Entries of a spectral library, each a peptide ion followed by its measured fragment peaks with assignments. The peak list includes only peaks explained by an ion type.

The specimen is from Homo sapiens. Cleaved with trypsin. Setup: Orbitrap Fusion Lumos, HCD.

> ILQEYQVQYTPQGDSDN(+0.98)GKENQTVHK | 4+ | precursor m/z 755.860
* Masse 199.180 Int. 12 [a2]
* Masse 226.119 Int. 7 [internal PQ]
* Masse 227.175 Int. 5 [b2]
* Masse 228.134 Int. 5 [internal QV]
* Masse 237.123 Int. 3 [internal YT-CO]
* Masse 242.150 Int. 2 [internal LQ]
* Masse 258.108 Int. 4 [internal QE]
* Masse 265.118 Int. 3 [internal YT]
* Masse 266.161 Int. 4 [y2-H2O]
* Masse 284.172 Int. 11 [y2]
* Masse 292.129 Int. 7 [internal YQ]
* Masse 355.234 Int. 5 [b3]
* Masse 393.177 Int. 3 [internal QYT]
* Masse 398.167 Int. 4 [internal PQGD]
* Masse 403.161 Int. 3 [internal QEY-H2O]
* Masse 421.172 Int. 6 [internal QEY]
* Masse 484.277 Int. 4 [b4]
* Masse 520.778 Int. 4 [y9^2]
* Masse 534.256 Int. 3 [internal LQEY]
* Masse 549.230 Int. 3 [internal QEYQ]
* Masse 578.291 Int. 3 [y10^2]
* Masse 585.603 Int. 25 [y16^3]
* Masse 600.226 Int. 4 [internal PQGDSD]
* Masse 619.286 Int. 4 [y17^3]
* Masse 647.340 Int. 7 [b5]
* Masse 679.321 Int. 4 [y12^2]
* Masse 726.389 Int. 4 [y6]
* Masse 765.345 Int. 18 [y14^2]
* Masse 775.398 Int. 16 [b6]
* Masse 820.369 Int. 2 [y15-H2O^2]
* Masse 820.862 Int. 9 [y15-NH3^2]
* Masse 829.374 Int. 6 [y15^2]
* Masse 855.432 Int. 5 [y7]
* Masse 868.895 Int. 12 [y16-H2O^2]
* Masse 874.467 Int. 11 [b7]
* Masse 877.901 Int. 100 [y16^2]
* Masse 919.418 Int. 3 [y17-H2O^2]
* Masse 928.424 Int. 14 [y17^2]
* Masse 1000.950 Int. 5 [y18-H2O^2]
* Masse 1002.525 Int. 11 [b8]
* Masse 1009.956 Int. 13 [y18^2]
* Masse 1040.548 Int. 8 [y9]
* Masse 1064.979 Int. 2 [y19-H2O^2]
* Masse 1065.475 Int. 6 [y19-NH3^2]
* Masse 1073.985 Int. 4 [y19^2]
* Masse 1123.519 Int. 3 [y20^2]
* Masse 1155.575 Int. 4 [y10]
* Masse 1165.588 Int. 3 [b9]
* Masse 1357.633 Int. 5 [y12]
* Masse 1529.681 Int. 6 [y14]
Reliability: very high